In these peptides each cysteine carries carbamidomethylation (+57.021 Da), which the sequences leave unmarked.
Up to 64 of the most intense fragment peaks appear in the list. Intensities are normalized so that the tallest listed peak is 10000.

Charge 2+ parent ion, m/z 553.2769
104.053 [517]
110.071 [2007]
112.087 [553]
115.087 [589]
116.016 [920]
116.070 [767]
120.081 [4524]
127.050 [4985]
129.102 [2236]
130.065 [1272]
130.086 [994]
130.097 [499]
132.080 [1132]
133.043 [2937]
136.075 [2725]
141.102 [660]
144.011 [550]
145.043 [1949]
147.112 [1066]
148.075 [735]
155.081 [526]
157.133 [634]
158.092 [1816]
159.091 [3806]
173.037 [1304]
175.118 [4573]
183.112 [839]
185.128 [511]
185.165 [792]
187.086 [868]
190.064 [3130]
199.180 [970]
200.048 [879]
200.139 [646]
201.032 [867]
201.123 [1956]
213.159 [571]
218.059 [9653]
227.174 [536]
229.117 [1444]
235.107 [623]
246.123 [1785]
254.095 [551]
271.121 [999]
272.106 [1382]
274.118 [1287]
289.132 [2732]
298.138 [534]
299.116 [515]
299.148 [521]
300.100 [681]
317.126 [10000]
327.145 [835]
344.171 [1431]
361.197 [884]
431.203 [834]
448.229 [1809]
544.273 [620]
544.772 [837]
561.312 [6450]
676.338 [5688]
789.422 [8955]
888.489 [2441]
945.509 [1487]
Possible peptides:
#1 CGVIDLSWR	99%
Modified residues: only the fixed ones
Cleavages seen: 8 of 8
Precursor neutral mass: 1104.539 Da
Annotation:
104.053 [517] = ?
110.071 [2007] = ?
112.087 [553] = immonium R-NH3
115.087 [589] = ?
116.016 [920] = ?
116.070 [767] = ?
120.081 [4524] = ?
127.050 [4985] = ?
129.102 [2236] = ?
130.065 [1272] = ?
130.086 [994] = ?
130.097 [499] = ?
132.080 [1132] = ?
133.043 [2937] = a1
136.075 [2725] = ?
141.102 [660] = ?
144.011 [550] = ?
145.043 [1949] = ?
147.112 [1066] = ?
148.075 [735] = ?
155.081 [526] = ?
157.133 [634] = ?
158.092 [1816] = y1-NH3
159.091 [3806] = immonium W
173.037 [1304] = ?
175.118 [4573] = y1
183.112 [839] = LS-H2O internal
185.128 [511] = ?
185.165 [792] = VI-CO internal
187.086 [868] = ?
190.064 [3130] = a2
199.180 [970] = ?
200.048 [879] = b2-H2O
200.139 [646] = ?
201.032 [867] = ?
201.123 [1956] = LS internal
213.159 [571] = VI internal
218.059 [9653] = b2
227.174 [536] = ?
229.117 [1444] = ID internal
235.107 [623] = ?
246.123 [1785] = SW-CO internal
254.095 [551] = ?
271.121 [999] = ?
272.106 [1382] = ?
274.118 [1287] = SW internal
289.132 [2732] = a3
298.138 [534] = ?
299.116 [515] = b3-H2O
299.148 [521] = ?
300.100 [681] = ?
317.126 [10000] = b3
327.145 [835] = ?
344.171 [1431] = y2-NH3
361.197 [884] = y2
431.203 [834] = y3-NH3
448.229 [1809] = y3
544.273 [620] = parent-H2O 2+
544.772 [837] = parent-H2O 2+ isotope
561.312 [6450] = y4
676.338 [5688] = y5
789.422 [8955] = y6
888.489 [2441] = y7
945.509 [1487] = y8

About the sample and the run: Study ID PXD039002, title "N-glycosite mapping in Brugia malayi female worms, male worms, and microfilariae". The sample was taken from Brugia malayi. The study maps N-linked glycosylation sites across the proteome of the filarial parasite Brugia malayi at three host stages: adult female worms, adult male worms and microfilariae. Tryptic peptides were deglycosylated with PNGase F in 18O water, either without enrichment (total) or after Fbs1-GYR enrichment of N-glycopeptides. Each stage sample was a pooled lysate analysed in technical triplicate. Sample details: material: microfilariae; time: microfilariae; treatment: PNGase F deglycosylation in 18O water; extract: total tryptic peptides (no enrichment). The peptides come from proteins digested with trypsin. These are HCD spectra acquired on Q Exactive.